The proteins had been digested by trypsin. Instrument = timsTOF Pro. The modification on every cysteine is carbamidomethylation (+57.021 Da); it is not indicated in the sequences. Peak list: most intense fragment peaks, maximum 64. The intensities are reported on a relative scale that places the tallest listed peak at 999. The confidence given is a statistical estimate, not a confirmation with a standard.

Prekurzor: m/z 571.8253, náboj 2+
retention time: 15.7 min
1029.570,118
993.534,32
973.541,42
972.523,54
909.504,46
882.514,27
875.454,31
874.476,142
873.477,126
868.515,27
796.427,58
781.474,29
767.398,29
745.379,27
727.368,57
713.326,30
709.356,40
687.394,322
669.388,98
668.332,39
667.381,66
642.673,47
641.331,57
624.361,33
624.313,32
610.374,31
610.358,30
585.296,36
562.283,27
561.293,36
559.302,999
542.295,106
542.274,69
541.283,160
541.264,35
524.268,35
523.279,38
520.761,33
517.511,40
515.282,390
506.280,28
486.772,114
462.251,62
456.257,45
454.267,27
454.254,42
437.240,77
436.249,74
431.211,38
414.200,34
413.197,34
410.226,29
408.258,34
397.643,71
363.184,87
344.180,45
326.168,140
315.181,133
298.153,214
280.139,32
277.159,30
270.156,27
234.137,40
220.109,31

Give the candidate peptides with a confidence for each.
IGVWKPVESK [0.99]

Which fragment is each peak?
559.302 -> y5 | 515.282 -> y9(2+) | 687.394 -> y6 | 541.283 -> y5-H2O | 326.168 -> internal PVE | 873.477 -> y7 | 1029.570 -> y9 | 486.772 -> y8(2+) | 669.388 -> y6-H2O | 363.184 -> y3 | 437.240 -> y7(2+) | 542.274 -> y5-NH3 | 462.251 -> y4 | 909.504 -> b8 | 456.257 -> b4 | 413.197 -> internal PVES | 506.280 -> y9-H2O(2+)

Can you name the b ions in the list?
b4 and b8.

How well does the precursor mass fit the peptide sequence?
m/z calculated: 571.8320. Resulting error: -11.8 ppm.